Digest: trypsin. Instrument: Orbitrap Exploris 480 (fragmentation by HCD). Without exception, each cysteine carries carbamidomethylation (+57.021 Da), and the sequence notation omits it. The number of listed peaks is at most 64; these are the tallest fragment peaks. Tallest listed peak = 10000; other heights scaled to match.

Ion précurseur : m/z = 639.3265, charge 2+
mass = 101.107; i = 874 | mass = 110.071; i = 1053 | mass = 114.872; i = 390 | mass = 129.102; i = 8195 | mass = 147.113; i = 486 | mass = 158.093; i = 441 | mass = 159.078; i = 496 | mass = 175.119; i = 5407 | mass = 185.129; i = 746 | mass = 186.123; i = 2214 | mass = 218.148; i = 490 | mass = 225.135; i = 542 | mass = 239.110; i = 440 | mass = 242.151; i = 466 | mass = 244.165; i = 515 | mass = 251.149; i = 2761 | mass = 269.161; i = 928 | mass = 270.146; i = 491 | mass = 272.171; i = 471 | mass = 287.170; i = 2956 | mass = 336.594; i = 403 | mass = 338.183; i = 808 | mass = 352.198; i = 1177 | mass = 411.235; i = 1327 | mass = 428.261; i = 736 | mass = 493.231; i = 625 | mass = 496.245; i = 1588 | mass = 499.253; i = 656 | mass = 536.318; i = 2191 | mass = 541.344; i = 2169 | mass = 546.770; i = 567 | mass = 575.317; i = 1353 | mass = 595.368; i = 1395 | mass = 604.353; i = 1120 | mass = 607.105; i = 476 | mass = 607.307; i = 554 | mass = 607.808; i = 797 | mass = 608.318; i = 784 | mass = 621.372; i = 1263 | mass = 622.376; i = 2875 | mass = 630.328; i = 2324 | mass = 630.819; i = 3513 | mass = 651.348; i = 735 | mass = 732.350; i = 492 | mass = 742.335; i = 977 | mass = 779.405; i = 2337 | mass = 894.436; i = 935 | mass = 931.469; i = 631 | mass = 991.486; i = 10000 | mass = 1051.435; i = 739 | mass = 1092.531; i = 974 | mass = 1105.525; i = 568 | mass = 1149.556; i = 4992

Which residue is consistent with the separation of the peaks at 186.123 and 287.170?
The difference is 101.047, which corresponds to threonine (T), residue mass 101.048.

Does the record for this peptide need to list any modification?
Modifications to report: none.

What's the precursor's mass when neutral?
Multiplying (m/z − 1.00728) by 2 gives a neutral mass of 1276.638 Da.

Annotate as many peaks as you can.
101.107 a1, 158.093 y1-NH3, 159.078 int(GT), 175.119 y1, 186.123 b2, 269.161 b3-H2O, 270.146 b3-NH3, 287.170 b3, 338.183 y2, 496.245 y8++, 499.253 b5, 536.318 y4, 546.770 y9++, 630.328 prec-H2O++, 630.819 prec-NH3++, 651.348 y5, 742.335 b7, 779.405 y6, 894.436 y7, 991.486 y8, 1092.531 y9, 1149.556 y10

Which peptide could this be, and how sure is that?
KGTPDQDVVYR [0.99]

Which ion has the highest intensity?
m/z 991.486 represents y8, namely the last 8 residues (PDQDVVYR), charge 1+.

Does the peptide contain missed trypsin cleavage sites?
1, namely after K1.

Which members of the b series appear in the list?
b2, b3, b5 and b7.

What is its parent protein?
Two-component response regulator transcriptional regulatory protein (RL1441, Q1MJC4, Rhizobium johnstonii), residues 142 to 152; the same sequence is also encoded elsewhere (other genes: 11).